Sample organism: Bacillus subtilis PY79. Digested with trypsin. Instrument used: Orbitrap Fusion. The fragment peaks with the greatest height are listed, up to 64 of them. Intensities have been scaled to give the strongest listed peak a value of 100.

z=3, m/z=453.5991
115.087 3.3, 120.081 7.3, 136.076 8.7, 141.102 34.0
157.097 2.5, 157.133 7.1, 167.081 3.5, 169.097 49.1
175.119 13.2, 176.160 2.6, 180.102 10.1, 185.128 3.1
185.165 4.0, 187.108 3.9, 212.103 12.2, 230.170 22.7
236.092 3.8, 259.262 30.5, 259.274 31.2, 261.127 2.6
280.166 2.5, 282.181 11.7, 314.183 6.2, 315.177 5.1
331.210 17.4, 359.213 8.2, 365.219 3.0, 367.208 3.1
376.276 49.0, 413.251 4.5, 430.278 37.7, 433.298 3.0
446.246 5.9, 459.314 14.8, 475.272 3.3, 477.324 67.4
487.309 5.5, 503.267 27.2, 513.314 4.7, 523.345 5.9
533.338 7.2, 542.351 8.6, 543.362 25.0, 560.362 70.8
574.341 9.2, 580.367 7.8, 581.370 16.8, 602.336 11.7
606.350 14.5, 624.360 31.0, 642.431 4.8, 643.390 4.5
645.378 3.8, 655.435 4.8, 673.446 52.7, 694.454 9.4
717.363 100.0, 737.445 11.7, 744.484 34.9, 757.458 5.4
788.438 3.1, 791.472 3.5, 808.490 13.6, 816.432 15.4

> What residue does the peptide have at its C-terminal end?
Arginine (R).

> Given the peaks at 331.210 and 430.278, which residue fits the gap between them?
The gap amounts to 99.068; the matching residue is valine (V) at residue mass 99.068.

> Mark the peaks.
y1 +R: 175.119
y3 +GV: 331.210
y4 +V: 430.278
y5 +I: 543.362
y6 +V: 642.431
y7 +D: 757.458
b1 +(tmt)-E: 359.213
b2 +S: 446.246
b3 +G: 503.267
b4 +V: 602.336
b5 +D: 717.363
b6 +V: 816.432
y3-NH3: 314.183
y4-NH3: 413.251
a3: 475.272
a4: 574.341
a6: 788.438
intact tag: 230.170

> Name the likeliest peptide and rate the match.
(tmt)-ESGVDVIVGVR (confidence 99%)

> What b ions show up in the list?
b1, b2, b3, b4, b5 and b6.

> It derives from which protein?
Ketol-acid reductoisomerase (NADP(+)) (ilvC, P37253), residues 38 to 48.

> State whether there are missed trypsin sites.
There are none.

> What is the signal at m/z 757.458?
The signal at m/z 757.458 is annotated y7: the last 7 residues (DVIVGVR), charge 1+.